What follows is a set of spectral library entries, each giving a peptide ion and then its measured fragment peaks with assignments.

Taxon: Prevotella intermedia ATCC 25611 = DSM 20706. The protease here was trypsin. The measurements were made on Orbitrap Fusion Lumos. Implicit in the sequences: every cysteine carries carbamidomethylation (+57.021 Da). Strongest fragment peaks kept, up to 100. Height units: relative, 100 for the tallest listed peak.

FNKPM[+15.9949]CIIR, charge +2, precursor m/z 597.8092
mz 86.096 intensity 7.7 [Imm-L/I] | mz 110.071 intensity 5.2 | mz 120.080 intensity 34.6 [Imm-F] | mz 129.102 intensity 77.5 | mz 130.086 intensity 4.6 |
mz 136.075 intensity 6.6 | mz 141.102 intensity 13.2 | mz 143.118 intensity 1.6 | mz 147.113 intensity 10.2 | mz 159.076 intensity 1.6 |
mz 169.097 intensity 13.4 | mz 171.113 intensity 6.0 | mz 175.119 intensity 13.4 [y1] | mz 181.097 intensity 1.9 | mz 184.108 intensity 1.7 |
mz 185.165 intensity 1.3 | mz 187.107 intensity 1.6 | mz 199.108 intensity 5.7 | mz 202.082 intensity 5.2 | mz 204.134 intensity 1.3 |
mz 208.108 intensity 3.2 | mz 209.092 intensity 7.1 | mz 215.102 intensity 2.0 | mz 217.097 intensity 10.0 | mz 225.135 intensity 2.7 |
mz 226.118 intensity 27.2 | mz 227.102 intensity 1.4 | mz 234.124 intensity 5.0 [a2] | mz 238.118 intensity 2.3 | mz 243.145 intensity 11.1 |
mz 245.092 intensity 6.9 [b2-NH3] | mz 256.129 intensity 3.3 | mz 262.118 intensity 14.4 [b2] | mz 270.145 intensity 3.4 | mz 286.139 intensity 1.4 |
mz 288.203 intensity 3.3 [y2] | mz 310.177 intensity 3.3 | mz 327.166 intensity 2.8 | mz 341.218 intensity 2.9 | mz 355.177 intensity 4.7 |
mz 371.207 intensity 2.9 [y6-CH4SO 2+] | mz 372.205 intensity 3.3 [b3-H2O] | mz 373.187 intensity 7.4 [b3-NH3] | mz 390.214 intensity 1.3 [b3] | mz 403.206 intensity 10.4 [y6 2+] |
mz 412.254 intensity 3.3 | mz 424.219 intensity 4.7 | mz 435.254 intensity 7.5 [y7-CH4SO 2+] | mz 440.248 intensity 2.2 | mz 454.212 intensity 1.7 [b7 2+] |
mz 467.254 intensity 18.0 [y7 2+] | mz 472.244 intensity 1.5 | mz 483.760 intensity 2.0 | mz 497.764 intensity 2.1 | mz 504.736 intensity 2.7 |
mz 507.251 intensity 2.1 | mz 515.763 intensity 2.5 [y8-NH3 2+] | mz 524.276 intensity 5.9 [y8 2+] | mz 529.759 intensity 2.9 | mz 533.255 intensity 2.7 |
mz 535.252 intensity 1.5 | mz 542.260 intensity 3.5 | mz 544.293 intensity 1.9 [y4-NH3] | mz 553.261 intensity 5.3 | mz 557.297 intensity 4.3 |
mz 561.315 intensity 4.5 [y4] | mz 562.266 intensity 8.4 | mz 562.768 intensity 11.8 | mz 565.810 intensity 8.0 [parent-CH4SO 2+] | mz 589.293 intensity 6.5 [parent-NH3 2+] |
mz 589.836 intensity 2.2 | mz 599.845 intensity 2.4 | mz 624.381 intensity 1.4 | mz 644.355 intensity 5.5 [y5-CH4SO] | mz 668.289 intensity 4.6 |
mz 708.352 intensity 3.3 [y5] | mz 712.362 intensity 2.5 | mz 714.384 intensity 3.5 | mz 724.379 intensity 3.8 | mz 741.407 intensity 100.0 [y6-CH4SO] |
mz 755.320 intensity 14.3 | mz 788.382 intensity 1.6 [y6-NH3] | mz 790.379 intensity 1.5 | mz 805.405 intensity 66.4 [y6] | mz 868.403 intensity 3.7 |
mz 869.404 intensity 3.8 | mz 869.501 intensity 10.7 [y7-CH4SO] | mz 881.366 intensity 2.5 | mz 908.408 intensity 1.8 | mz 925.424 intensity 15.1 |
mz 933.498 intensity 5.0 [y7] | mz 937.414 intensity 1.4 | mz 983.545 intensity 2.0 [y8-CH4SO] | mz 994.516 intensity 1.4 | mz 1008.463 intensity 1.5 |
mz 1026.472 intensity 18.3 | mz 1036.457 intensity 1.4 | mz 1037.463 intensity 1.4 | mz 1058.505 intensity 1.6 | mz 1068.511 intensity 1.5
Confidence: 99%

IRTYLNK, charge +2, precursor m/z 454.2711
mz 84.044 intensity 1.6 | mz 84.080 intensity 32.5 [Imm-K-NH3] | mz 86.096 intensity 41.1 [Imm-L/I] | mz 87.055 intensity 8.6 [Imm-N] | mz 88.039 intensity 1.9 |
mz 101.071 intensity 2.3 | mz 101.107 intensity 2.4 [Imm-K] | mz 102.054 intensity 1.4 | mz 110.071 intensity 11.1 | mz 112.087 intensity 2.0 [Imm-R-NH3] |
mz 112.112 intensity 1.9 | mz 113.071 intensity 1.7 | mz 115.086 intensity 2.6 | mz 116.070 intensity 2.0 | mz 120.080 intensity 9.6 |
mz 128.070 intensity 1.5 | mz 129.102 intensity 100.0 [y1-H2O] | mz 130.086 intensity 30.5 [y1-NH3] | mz 133.043 intensity 2.8 | mz 136.075 intensity 16.4 [Imm-Y] |
mz 147.113 intensity 32.7 [y1] | mz 157.097 intensity 2.0 | mz 158.092 intensity 1.9 | mz 173.128 intensity 3.8 | mz 175.119 intensity 8.1 |
mz 181.097 intensity 1.7 | mz 183.113 intensity 1.6 | mz 183.149 intensity 1.4 | mz 184.108 intensity 2.1 | mz 185.103 intensity 1.5 |
mz 195.113 intensity 1.3 | mz 198.123 intensity 2.2 | mz 201.123 intensity 1.8 | mz 207.113 intensity 4.7 | mz 208.107 intensity 2.8 |
mz 209.092 intensity 9.5 | mz 211.144 intensity 1.7 | mz 226.118 intensity 27.6 | mz 226.155 intensity 1.5 | mz 227.103 intensity 2.2 |
mz 228.134 intensity 1.4 | mz 237.123 intensity 2.4 | mz 243.145 intensity 2.3 [y2-H2O] | mz 244.129 intensity 10.6 [y2-NH3] | mz 244.165 intensity 4.1 |
mz 246.181 intensity 2.9 | mz 247.108 intensity 1.7 | mz 249.159 intensity 2.0 | mz 253.166 intensity 13.5 [b2-NH3] | mz 253.658 intensity 11.0 |
mz 261.155 intensity 14.4 [y2] | mz 265.118 intensity 3.8 | mz 270.192 intensity 5.9 [b2] | mz 271.647 intensity 4.0 | mz 299.139 intensity 1.3 |
mz 301.129 intensity 1.8 | mz 310.200 intensity 3.0 | mz 322.187 intensity 2.7 | mz 336.203 intensity 1.5 | mz 339.203 intensity 1.8 |
mz 343.244 intensity 1.8 [a3] | mz 354.213 intensity 4.1 [b3-NH3] | mz 371.240 intensity 5.2 [b3] | mz 374.239 intensity 2.8 [y3] | mz 378.203 intensity 1.3 [internal TYL] |
mz 405.228 intensity 3.8 | mz 436.260 intensity 2.2 | mz 445.758 intensity 10.9 [parent-NH3 2+] | mz 458.262 intensity 1.5 | mz 464.192 intensity 1.4 |
mz 490.277 intensity 3.2 | mz 506.307 intensity 10.4 [a4] | mz 517.276 intensity 2.2 [b4-NH3] | mz 533.317 intensity 2.5 | mz 534.303 intensity 36.1 [b4] |
mz 542.287 intensity 3.5 | mz 586.297 intensity 1.5 | mz 590.289 intensity 1.9 | mz 601.383 intensity 1.4 | mz 619.391 intensity 40.5 [a5] |
mz 621.322 intensity 1.4 [y5-NH3] | mz 631.309 intensity 1.5 | mz 631.383 intensity 2.1 | mz 638.350 intensity 3.1 [y5] | mz 646.231 intensity 1.5 |
mz 647.386 intensity 39.2 [b5] | mz 649.334 intensity 2.2 | mz 664.413 intensity 5.9 | mz 666.346 intensity 1.5 | mz 675.364 intensity 2.1 |
mz 690.428 intensity 5.2 | mz 733.434 intensity 6.3 [a6] | mz 744.401 intensity 1.9 [b6-NH3] | mz 759.416 intensity 2.3 | mz 761.428 intensity 24.4 [b6] |
mz 762.417 intensity 29.9 | mz 777.426 intensity 3.6 [y6-NH3] | mz 778.453 intensity 4.0 | mz 779.442 intensity 7.5 | mz 794.443 intensity 2.8 [y6]
Confidence: 99%

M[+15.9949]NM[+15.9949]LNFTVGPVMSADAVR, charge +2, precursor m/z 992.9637
mz 109.540 intensity 8.4 | mz 109.619 intensity 8.4 | mz 110.071 intensity 12.1 | mz 113.898 intensity 9.5 | mz 115.771 intensity 7.7 |
mz 120.080 intensity 9.5 [Imm-F] | mz 129.102 intensity 28.5 | mz 129.688 intensity 9.8 | mz 136.075 intensity 26.9 | mz 139.012 intensity 9.4 |
mz 147.113 intensity 27.1 | mz 175.118 intensity 19.3 [y1] | mz 178.243 intensity 64.6 | mz 199.180 intensity 21.8 | mz 201.488 intensity 11.6 |
mz 216.229 intensity 12.9 | mz 217.328 intensity 12.3 | mz 226.003 intensity 12.1 | mz 226.723 intensity 15.9 | mz 243.134 intensity 17.5 |
mz 262.086 intensity 51.5 [b2] | mz 280.733 intensity 13.8 | mz 293.519 intensity 12.5 | mz 345.224 intensity 37.2 [y3] | mz 375.171 intensity 15.1 [internal NM[+15.9949]L] |
mz 393.126 intensity 25.9 | mz 409.120 intensity 20.5 [b3] | mz 458.501 intensity 15.2 | mz 477.293 intensity 13.3 | mz 496.353 intensity 14.0 |
mz 519.376 intensity 13.1 | mz 520.279 intensity 13.5 | mz 542.373 intensity 12.9 | mz 624.085 intensity 14.3 | mz 733.326 intensity 19.2 |
mz 763.475 intensity 19.3 | mz 873.454 intensity 18.2 | mz 945.474 intensity 30.5 [y9] | mz 954.502 intensity 35.6 | mz 1002.501 intensity 100.0 [y10] |
mz 1018.498 intensity 21.6 | mz 1101.573 intensity 39.7 [y11] | mz 1202.620 intensity 46.0 [y12] | mz 1233.376 intensity 14.9 | mz 1349.691 intensity 20.3 [y13] |
mz 1350.701 intensity 24.4 [y13 iso1] | mz 1463.731 intensity 40.3 [y14] | mz 1818.785 intensity 19.7 | mz 1951.888 intensity 15.8
Confidence: 99%

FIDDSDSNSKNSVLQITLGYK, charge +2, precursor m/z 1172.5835
mz 108.743 intensity 6.1 | mz 109.265 intensity 6.3 | mz 110.908 intensity 6.6 | mz 117.544 intensity 7.3 | mz 118.103 intensity 7.6 |
mz 119.758 intensity 6.9 | mz 120.080 intensity 36.5 [Imm-F] | mz 121.871 intensity 6.6 | mz 123.699 intensity 7.1 | mz 129.102 intensity 22.6 [y1-H2O] |
mz 130.086 intensity 14.1 [y1-NH3] | mz 133.084 intensity 7.7 | mz 136.075 intensity 24.0 [Imm-Y] | mz 147.113 intensity 28.0 [y1] | mz 171.074 intensity 8.7 |
mz 172.599 intensity 8.3 | mz 178.242 intensity 56.8 | mz 209.023 intensity 9.2 | mz 215.140 intensity 12.1 [internal IT] | mz 216.082 intensity 10.2 |
mz 217.201 intensity 9.7 | mz 225.491 intensity 9.2 | mz 231.061 intensity 17.0 [internal DD] | mz 233.165 intensity 75.0 [a2] | mz 242.150 intensity 22.3 [internal LQ] |
mz 261.160 intensity 35.2 [b2] | mz 272.161 intensity 9.7 [internal TLG] | mz 298.285 intensity 10.4 | mz 310.176 intensity 31.3 [y2] | mz 318.093 intensity 17.0 [internal DDS] |
mz 367.198 intensity 100.0 [y3] | mz 376.187 intensity 17.5 [b3] | mz 415.109 intensity 19.7 | mz 454.245 intensity 11.4 | mz 468.247 intensity 11.5 |
mz 471.956 intensity 11.6 | mz 480.281 intensity 54.5 [y4] | mz 491.214 intensity 11.8 [b4] | mz 581.330 intensity 92.5 [y5] | mz 694.412 intensity 26.0 [y6] |
mz 721.219 intensity 11.6 | mz 822.473 intensity 37.4 [y7] | mz 826.962 intensity 13.2 | mz 927.987 intensity 14.8 | mz 935.555 intensity 54.5 [y8] |
mz 984.994 intensity 16.3 [y18 2+] | mz 1043.007 intensity 14.3 | mz 1121.655 intensity 36.1 [y10] | mz 1235.700 intensity 57.7 [y11] | mz 1363.796 intensity 26.6 [y12] |
mz 1381.625 intensity 15.0 | mz 1450.817 intensity 16.5 [y13]
Confidence: 99%

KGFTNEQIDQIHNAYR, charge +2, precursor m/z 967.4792
mz 106.846 intensity 2.7 | mz 106.928 intensity 3.4 | mz 110.071 intensity 11.1 [Imm-H] | mz 113.882 intensity 3.2 | mz 120.080 intensity 9.3 [Imm-F] |
mz 121.580 intensity 3.7 | mz 121.805 intensity 4.0 | mz 129.102 intensity 21.9 | mz 132.157 intensity 3.7 | mz 137.934 intensity 4.3 |
mz 145.713 intensity 3.8 | mz 145.732 intensity 3.6 | mz 151.862 intensity 4.2 | mz 160.553 intensity 4.2 | mz 167.117 intensity 4.5 |
mz 169.097 intensity 5.0 [b2-NH3] | mz 175.119 intensity 44.5 [y1] | mz 177.102 intensity 6.5 | mz 178.245 intensity 9.8 | mz 186.124 intensity 7.5 [b2] |
mz 186.695 intensity 5.0 | mz 195.113 intensity 5.3 | mz 201.168 intensity 4.7 | mz 202.107 intensity 7.7 | mz 215.849 intensity 4.1 |
mz 227.963 intensity 4.7 | mz 244.093 intensity 6.4 [internal NE] | mz 245.608 intensity 4.6 | mz 252.108 intensity 6.0 [internal HN] | mz 276.154 intensity 5.1 |
mz 315.181 intensity 13.0 [b3-H2O] | mz 333.193 intensity 15.1 [b3] | mz 338.182 intensity 25.6 [y2] | mz 347.193 intensity 7.2 | mz 348.192 intensity 6.9 |
mz 372.152 intensity 7.0 [internal NEQ] | mz 399.951 intensity 5.4 | mz 409.220 intensity 27.2 [y3] | mz 416.229 intensity 29.8 [b4-H2O] | mz 434.241 intensity 9.0 [b4] |
mz 444.117 intensity 5.3 | mz 506.234 intensity 9.7 [y4-NH3] | mz 511.262 intensity 6.1 | mz 513.245 intensity 10.5 | mz 523.262 intensity 54.0 [y4] |
mz 531.256 intensity 16.7 [b5-NH3] | mz 548.286 intensity 7.1 [b5] | mz 643.296 intensity 20.0 [y5-NH3] | mz 649.330 intensity 7.9 [a6] | mz 660.321 intensity 92.4 [y5] |
mz 676.789 intensity 6.0 | mz 677.324 intensity 18.7 [b6] | mz 694.352 intensity 11.0 | mz 750.861 intensity 7.0 [y12 2+] | mz 763.154 intensity 5.7 |
mz 773.405 intensity 36.6 [y6] | mz 788.363 intensity 10.6 [b7-NH3] | mz 790.379 intensity 9.2 [b14-NH3 2+] | mz 801.384 intensity 6.3 [y13 2+] | mz 805.384 intensity 14.7 [b7] |
mz 874.910 intensity 6.4 | mz 883.447 intensity 8.8 | mz 884.439 intensity 17.1 [y7-NH3] | mz 890.471 intensity 10.3 [a8] | mz 895.422 intensity 7.0 |
mz 901.462 intensity 100.0 [y7] | mz 903.443 intensity 14.6 | mz 903.932 intensity 7.5 | mz 918.467 intensity 14.6 [b8] | mz 937.453 intensity 6.3 |
mz 949.459 intensity 7.8 | mz 949.966 intensity 11.1 | mz 950.455 intensity 17.8 | mz 958.473 intensity 29.3 [parent-H2O 2+] | mz 958.970 intensity 52.7 [parent-NH3 2+] |
mz 999.471 intensity 15.4 [y8-NH3] | mz 1016.489 intensity 97.6 [y8] | mz 1033.495 intensity 40.6 [b9] | mz 1112.546 intensity 7.2 [y9-NH3] | mz 1129.573 intensity 61.3 [y9] |
mz 1140.554 intensity 8.7 | mz 1161.551 intensity 9.5 [b10] | mz 1212.666 intensity 9.1 | mz 1223.591 intensity 6.7 | mz 1240.611 intensity 17.8 [y10-NH3] |
mz 1257.631 intensity 58.5 [y10] | mz 1274.632 intensity 8.1 [b11] | mz 1368.668 intensity 6.1 [y11-H2O] | mz 1386.674 intensity 38.5 [y11] | mz 1395.657 intensity 7.6 |
mz 1411.694 intensity 8.3 [b12] | mz 1412.687 intensity 9.1 [b12 iso1] | mz 1500.715 intensity 46.6 [y12] | mz 1601.766 intensity 39.6 [y13] | mz 1732.845 intensity 7.5 |
mz 1748.862 intensity 7.7 | mz 1805.859 intensity 15.9 [y15]
Confidence: 99%